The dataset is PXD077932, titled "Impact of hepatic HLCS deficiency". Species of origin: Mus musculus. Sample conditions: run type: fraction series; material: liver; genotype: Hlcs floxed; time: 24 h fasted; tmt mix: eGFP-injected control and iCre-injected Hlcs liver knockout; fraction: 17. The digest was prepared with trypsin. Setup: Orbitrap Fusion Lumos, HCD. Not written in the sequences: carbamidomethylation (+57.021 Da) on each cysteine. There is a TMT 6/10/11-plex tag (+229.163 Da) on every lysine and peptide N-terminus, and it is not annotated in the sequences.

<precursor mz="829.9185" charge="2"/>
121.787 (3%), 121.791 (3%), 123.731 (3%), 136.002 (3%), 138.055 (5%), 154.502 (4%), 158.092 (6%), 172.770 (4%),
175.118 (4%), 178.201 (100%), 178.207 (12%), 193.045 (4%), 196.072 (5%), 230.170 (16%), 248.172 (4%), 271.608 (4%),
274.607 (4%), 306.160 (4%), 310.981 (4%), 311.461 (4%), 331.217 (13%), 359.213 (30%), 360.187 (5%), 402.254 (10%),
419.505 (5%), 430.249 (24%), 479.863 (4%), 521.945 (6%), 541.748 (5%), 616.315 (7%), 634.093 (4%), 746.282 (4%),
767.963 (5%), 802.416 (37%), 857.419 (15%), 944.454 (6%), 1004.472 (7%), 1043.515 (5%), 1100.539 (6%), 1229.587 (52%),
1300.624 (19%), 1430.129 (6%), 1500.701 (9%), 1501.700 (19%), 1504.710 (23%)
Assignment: EAPQSDSVGQQAGR
Est. probability: 0.99
Explained intensity: 49%
Bonds covered: 8 of 13
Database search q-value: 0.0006
Protein match: RIKEN cDNA 2900026A02 gene (2900026A02Rik, A0A1B0GR85)
Position in protein: 1222-1235
Neutral mass: 1657.822 Da
Order not shown by the fragments: P3-Q4, S5-D6, Q10-G13
Ions assigned: y1-NH3 (158.092) | y1 (175.118) | cleaved tag (230.170) | a1 (331.217) | b1 (359.213) | a2 (402.254) | b2 (430.249) | y6 (616.315) | y8 (802.416) | b6 (857.419) | b7 (944.454) | y10 (1004.472) | b8 (1043.515) | b9 (1100.539) | y12 (1229.587) | y13 (1300.624)